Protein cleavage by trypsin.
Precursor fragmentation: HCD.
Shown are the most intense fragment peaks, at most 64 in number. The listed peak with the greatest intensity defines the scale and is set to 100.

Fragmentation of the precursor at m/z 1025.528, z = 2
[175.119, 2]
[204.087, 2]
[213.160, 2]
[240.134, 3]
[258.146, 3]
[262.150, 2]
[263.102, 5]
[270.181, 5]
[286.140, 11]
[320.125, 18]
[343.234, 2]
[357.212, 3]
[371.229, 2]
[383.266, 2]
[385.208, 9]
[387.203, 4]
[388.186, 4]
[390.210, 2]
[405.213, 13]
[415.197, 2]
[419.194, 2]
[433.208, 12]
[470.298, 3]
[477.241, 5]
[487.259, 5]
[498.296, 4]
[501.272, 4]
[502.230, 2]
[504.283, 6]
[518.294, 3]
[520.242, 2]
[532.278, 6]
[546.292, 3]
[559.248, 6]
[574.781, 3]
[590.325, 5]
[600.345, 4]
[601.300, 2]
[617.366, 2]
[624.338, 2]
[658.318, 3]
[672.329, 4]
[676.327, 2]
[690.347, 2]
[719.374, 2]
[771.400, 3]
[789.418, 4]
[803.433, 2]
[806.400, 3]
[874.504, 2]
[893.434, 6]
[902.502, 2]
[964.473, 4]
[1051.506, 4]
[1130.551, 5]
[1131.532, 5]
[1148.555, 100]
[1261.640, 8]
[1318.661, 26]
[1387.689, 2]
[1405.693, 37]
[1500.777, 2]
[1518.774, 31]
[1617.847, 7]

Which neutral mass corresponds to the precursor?
2049.041 Da [(m/z − 1.00728) × 2].

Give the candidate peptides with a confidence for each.
FDGLVLSGLPSASSELSQSR
Probability: 99%

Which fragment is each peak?
175.12 y1; 262.15 y2; 390.21 y3; 477.24 y4; 590.33 y5; 719.37 y6; 806.40 y7; 893.43 y8; 964.47 y9; 1051.51 y10; 1148.56 y11; 574.78 y11²⁺; 1261.64 y12; 1318.66 y13; 1405.69 y14; 1518.77 y15; 1617.85 y16; 263.10 b2; 320.13 b3; 433.21 b4; 532.28 b5; 789.42 b8; 902.50 b9; 1130.55 y11-H2O; 1131.53 y11-NH3; 1387.69 y14-H2O; 1500.78 y15-H2O; 415.20 b4-H2O; 771.40 b8-H2O; 405.21 a4; 504.28 a5; 874.50 a9; 213.16 int. LV; 240.13 int. LSG-H2O; 258.15 int. LSG; 270.18 int. GLV; 286.14 int. DGL; 357.21 int. VLSG; 371.23 int. LSGL; 383.27 int. GLVL; 385.21 int. DGLV

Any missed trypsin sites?
Zero missed sites.